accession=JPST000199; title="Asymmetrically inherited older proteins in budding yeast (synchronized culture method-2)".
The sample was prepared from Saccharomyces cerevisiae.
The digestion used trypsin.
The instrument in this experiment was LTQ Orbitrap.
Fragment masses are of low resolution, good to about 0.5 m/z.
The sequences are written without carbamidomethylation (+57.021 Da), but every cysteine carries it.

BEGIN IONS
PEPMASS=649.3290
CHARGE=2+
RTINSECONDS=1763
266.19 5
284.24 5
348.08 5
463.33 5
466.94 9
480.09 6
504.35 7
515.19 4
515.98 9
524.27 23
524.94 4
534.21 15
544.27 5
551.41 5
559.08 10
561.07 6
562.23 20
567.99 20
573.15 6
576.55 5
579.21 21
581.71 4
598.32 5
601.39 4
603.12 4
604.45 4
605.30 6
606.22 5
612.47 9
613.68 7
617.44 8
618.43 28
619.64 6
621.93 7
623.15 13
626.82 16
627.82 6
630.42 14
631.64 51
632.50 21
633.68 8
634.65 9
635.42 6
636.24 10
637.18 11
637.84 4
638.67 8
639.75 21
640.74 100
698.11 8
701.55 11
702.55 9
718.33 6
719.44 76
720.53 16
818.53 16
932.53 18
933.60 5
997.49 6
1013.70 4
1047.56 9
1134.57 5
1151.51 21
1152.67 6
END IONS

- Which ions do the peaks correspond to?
  504.35: y4 | 618.43: y5 | 719.44: y6 | 818.53: y7 | 932.53: y8 | 466.94: y8++ | 1047.56: y9 | 524.27: y9++ | 1134.57: y10 | 567.99: y10++ | 480.09: b4 | 579.21: b5 | 601.39: y5-NH3 | 348.08: b3-H2O | 562.23: b5-NH3 | 640.74: prec-H2O++ | 720.53: y6 isotope | 933.60: y8 isotope

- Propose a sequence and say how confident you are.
  YSDNVTNTLHK(+6.02) - confident, 99%